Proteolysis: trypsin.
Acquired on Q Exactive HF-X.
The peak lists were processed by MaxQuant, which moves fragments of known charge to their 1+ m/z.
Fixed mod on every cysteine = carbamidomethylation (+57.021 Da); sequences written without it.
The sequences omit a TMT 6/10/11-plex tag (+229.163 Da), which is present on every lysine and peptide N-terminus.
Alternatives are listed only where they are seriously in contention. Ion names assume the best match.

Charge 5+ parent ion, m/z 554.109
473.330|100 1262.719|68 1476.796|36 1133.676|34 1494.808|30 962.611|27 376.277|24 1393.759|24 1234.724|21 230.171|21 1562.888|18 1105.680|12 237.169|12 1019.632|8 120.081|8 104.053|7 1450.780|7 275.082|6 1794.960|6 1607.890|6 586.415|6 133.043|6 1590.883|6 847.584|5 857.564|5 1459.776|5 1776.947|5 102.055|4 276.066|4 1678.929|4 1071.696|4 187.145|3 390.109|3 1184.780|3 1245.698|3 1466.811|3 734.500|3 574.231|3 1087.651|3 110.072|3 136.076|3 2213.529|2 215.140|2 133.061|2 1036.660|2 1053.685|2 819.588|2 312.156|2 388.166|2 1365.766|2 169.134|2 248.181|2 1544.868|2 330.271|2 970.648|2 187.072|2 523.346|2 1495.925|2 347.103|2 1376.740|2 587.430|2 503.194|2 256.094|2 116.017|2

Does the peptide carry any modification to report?
No, nothing to report.

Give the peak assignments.
102.055 imm E, 104.053 imm M, 120.081 imm F, 133.043 imm C(cam), 187.072 int. AD, 187.145 int. TL-CO, 215.140 int. TL, 230.171 intact tag, 237.169 y2 2+, 275.082 int. CN, 276.066 int. DC, 347.103 int. ADC, 376.277 y1, 388.166 int. CNL, 390.109 int. DCN, 473.330 y2, 503.194 int. DCNL, 586.415 y3, 587.430 b1, 734.500 b2, 819.588 a3, 847.584 b3, 962.611 b4, 1019.632 b5, 1105.680 a6, 1133.676 b6, 1234.724 a7, 1245.698 b7-NH3, 1262.719 b7, 1365.766 a8, 1376.740 b8-NH3, 1393.759 b8, 1466.811 a9, 1476.796 b9-H2O, 1494.808 b9, 1607.890 b10, 1678.929 b11

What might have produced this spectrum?
KFLDGNEMTLADCNLLPK, probability 0.99

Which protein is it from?
Chloride intracellular channel protein 4 (CLIC4, Q9Y696), residues 177 to 194.